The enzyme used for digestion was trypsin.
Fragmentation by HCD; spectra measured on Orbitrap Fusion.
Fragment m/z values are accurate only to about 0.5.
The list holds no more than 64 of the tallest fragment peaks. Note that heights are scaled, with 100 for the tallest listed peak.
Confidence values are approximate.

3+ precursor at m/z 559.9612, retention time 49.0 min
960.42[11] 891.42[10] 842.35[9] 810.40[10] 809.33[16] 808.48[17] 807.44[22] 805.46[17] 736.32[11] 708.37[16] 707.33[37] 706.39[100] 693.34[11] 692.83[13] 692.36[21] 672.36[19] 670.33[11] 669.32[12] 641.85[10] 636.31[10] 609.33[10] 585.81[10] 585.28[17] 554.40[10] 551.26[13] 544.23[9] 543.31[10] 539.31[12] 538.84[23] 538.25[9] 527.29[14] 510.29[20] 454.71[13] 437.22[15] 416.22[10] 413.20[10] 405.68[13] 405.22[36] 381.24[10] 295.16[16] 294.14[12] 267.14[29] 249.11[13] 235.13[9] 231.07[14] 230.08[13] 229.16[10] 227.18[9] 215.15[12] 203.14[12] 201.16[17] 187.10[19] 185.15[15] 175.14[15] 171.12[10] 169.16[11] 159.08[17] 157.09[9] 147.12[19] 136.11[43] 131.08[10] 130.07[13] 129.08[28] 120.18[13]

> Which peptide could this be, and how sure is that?
M(ox)FTLVQHVPVESFK - almost certain, 99%

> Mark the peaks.
- 120.18: immonium F
- 129.08: y1-H2O
- 147.12: y1
- 267.14: a2
- 294.14: y2
- 295.16: b2
- 381.24: y3
- 437.22: b7^2
- 510.29: y4
- 585.81: y10^2
- 609.33: y5
- 641.85: y11^2
- 692.36: y12^2
- 706.39: y6
- 707.33: y6 13C
- 736.32: b6
- 805.46: y7

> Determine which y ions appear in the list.
y1, y2, y3, y4, y5, y6, y7, y10, y11 and y12.